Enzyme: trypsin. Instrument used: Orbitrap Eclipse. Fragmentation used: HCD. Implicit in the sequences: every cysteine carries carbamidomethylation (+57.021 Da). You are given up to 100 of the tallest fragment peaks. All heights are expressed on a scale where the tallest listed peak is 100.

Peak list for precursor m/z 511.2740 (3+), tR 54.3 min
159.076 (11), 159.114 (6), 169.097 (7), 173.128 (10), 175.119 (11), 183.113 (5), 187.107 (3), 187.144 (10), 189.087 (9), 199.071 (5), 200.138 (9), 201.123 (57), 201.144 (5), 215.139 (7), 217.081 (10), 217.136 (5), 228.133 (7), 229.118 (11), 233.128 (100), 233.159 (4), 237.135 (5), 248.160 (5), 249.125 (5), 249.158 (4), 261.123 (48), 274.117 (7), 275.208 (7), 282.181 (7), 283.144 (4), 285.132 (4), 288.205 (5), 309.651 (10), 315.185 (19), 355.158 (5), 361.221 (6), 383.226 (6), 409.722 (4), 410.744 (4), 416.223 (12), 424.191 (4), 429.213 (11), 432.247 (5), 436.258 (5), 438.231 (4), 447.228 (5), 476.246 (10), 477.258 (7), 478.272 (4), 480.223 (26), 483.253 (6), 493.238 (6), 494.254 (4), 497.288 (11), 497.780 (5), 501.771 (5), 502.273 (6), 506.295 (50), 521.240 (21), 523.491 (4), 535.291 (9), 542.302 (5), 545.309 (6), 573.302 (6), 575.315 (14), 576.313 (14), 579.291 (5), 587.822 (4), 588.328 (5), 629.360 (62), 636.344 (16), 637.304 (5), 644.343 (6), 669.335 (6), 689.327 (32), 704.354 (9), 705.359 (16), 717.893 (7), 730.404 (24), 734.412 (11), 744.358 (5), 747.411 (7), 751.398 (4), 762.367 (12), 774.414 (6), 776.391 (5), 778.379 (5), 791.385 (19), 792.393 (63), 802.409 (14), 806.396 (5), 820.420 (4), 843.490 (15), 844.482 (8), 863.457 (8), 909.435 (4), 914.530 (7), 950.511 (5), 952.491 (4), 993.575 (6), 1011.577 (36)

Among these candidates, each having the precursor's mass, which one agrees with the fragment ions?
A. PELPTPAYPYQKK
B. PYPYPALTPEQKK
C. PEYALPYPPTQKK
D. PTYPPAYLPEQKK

Answer B: PYPYPALTPEQKK. Number of matched b and y ions: 3 for A, 15 for B, 2 for C and 4 for D.

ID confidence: 99%
Peak identities:
| m/z | ion |
|---|---|
| 275.208 | y(2)+ |
| 629.360 | y(5)+ |
| 315.185 | y(5)++ |
| 730.404 | y(6)+ |
| 843.490 | y(7)+ |
| 914.530 | y(8)+ |
| 1011.577 | y(9)+ |
| 506.295 | y(9)++ |
| 587.822 | y(10)++ |
| 636.344 | y(11)++ |
| 717.893 | y(12)++ |
| 261.123 | b(2)+ |
| 521.240 | b(4)+ |
| 689.327 | b(6)+ |
| 802.409 | b(7)+ |
| 993.575 | y(9)-H2O+ |
| 497.288 | y(9)-H2O++ |
| 497.780 | y(9)-NH3++ |
| 233.128 | a(2)+ |
| 774.414 | a(7)+ |
| 169.097 | int(PA) |
| 187.144 | int(LT-CO) |
| 215.139 | int(LT) |
| 282.181 | int(PAL) |
| 355.158 | int(PEQ) |
| 383.226 | int(PALT) |
| 429.213 | int(PYPA) |
| 483.253 | int(PEQK) |
| 588.328 | y(10)++ M+1 |
Probably mixed in: DLSEVDSVR, charge 2, m/z 510.25; its peaks: y(1)+ 175.119, b(2)+ 229.118, y(3)+ 361.221, y(4)+ 476.246, y(5)+ 575.315, y(6)+ 704.354, y(7)+ 791.385